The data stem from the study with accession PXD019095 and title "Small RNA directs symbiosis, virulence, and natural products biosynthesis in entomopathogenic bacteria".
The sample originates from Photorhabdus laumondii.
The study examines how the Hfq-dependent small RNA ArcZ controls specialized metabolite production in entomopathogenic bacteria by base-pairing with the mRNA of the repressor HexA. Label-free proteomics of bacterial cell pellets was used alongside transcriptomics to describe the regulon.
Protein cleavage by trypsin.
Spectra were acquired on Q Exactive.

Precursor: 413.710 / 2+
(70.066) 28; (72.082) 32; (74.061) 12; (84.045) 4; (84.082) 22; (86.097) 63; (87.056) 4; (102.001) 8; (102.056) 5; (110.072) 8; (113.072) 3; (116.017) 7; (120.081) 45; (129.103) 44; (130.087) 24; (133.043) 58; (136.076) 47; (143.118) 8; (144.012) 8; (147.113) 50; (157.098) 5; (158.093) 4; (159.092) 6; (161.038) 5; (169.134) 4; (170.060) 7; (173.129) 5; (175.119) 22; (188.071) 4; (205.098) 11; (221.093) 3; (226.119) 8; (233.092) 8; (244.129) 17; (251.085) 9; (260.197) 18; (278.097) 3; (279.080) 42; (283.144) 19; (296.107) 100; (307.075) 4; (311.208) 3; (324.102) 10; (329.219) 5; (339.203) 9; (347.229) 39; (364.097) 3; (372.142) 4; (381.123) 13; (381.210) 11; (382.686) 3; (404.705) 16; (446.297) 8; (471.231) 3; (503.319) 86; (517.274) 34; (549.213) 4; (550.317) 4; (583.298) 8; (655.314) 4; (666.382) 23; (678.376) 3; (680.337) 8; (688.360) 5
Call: C(cam)YGVSLK - almost certain, 99%
Molecular formula: C36H59N9O11S | Calculated mass: 825.4055 Da | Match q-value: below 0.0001 | Protein match: DUF2282 domain-containing protein (GPY51_12465, A0A6L9JPI9) | Measured neutral mass: 825.405 Da | Order not fixed by the main ion series: none
Peaks accounted for: a2 (296.107), y5 (503.319), immonium L/I (86.097), a1 (133.043), y1 (147.113), immonium Y (136.076), y1-H2O (129.103), y3 (347.229), immonium V (72.082), y1-NH3 (130.087), y6 (666.382), immonium K-NH3 (84.082), y2 (260.197), internal GVS (244.129), p-H2O²⁺ (404.705), b3 (381.123), b2 (324.102), internal GVS-H2O (226.119), y4 (446.297), y3-H2O (329.219), internal GV (157.098), b5-H2O (549.213), internal YG (221.093)